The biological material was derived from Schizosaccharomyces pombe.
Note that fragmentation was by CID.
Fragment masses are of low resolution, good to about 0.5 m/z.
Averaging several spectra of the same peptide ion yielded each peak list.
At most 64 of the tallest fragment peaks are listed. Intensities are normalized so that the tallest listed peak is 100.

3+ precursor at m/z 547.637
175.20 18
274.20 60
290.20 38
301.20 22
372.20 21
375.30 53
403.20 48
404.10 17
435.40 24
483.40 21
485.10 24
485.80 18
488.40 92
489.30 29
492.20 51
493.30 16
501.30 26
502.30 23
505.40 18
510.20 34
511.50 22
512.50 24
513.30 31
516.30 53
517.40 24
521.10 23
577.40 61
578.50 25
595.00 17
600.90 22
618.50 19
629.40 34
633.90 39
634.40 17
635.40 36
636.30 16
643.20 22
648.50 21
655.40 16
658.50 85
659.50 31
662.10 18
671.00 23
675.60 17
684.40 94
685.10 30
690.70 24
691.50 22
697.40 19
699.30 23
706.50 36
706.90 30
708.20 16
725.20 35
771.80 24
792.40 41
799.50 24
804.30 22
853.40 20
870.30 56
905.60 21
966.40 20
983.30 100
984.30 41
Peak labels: 175.20 -> y_1 +R, 274.20 -> y_2 +V, 375.30 -> y_3 +T, 488.40 -> y_4 +I, 658.50 -> y_6 +IG, 635.40 -> y_12++, 671.00 -> y_13++ +A, 706.50 -> y_14++ +A, 301.20 -> b_3 +NDA, 372.20 -> b_4 +A, 799.50 -> b_8, 492.20 -> b_10++ +AL, 577.40 -> b_12++ +IG, 633.90 -> b_13++ +I, 684.40 -> b_14++ +T, 662.10 -> y_13-H2O++, 483.40 -> b_10-H2O++, 675.60 -> b_14-H2O++, 489.30 -> y_4 iso1, 659.50 -> y_6 iso1
Suggested sequence: NDAAIENAALIGITVR [firm, 99%]
PTMs: none; Matched intensity: 41%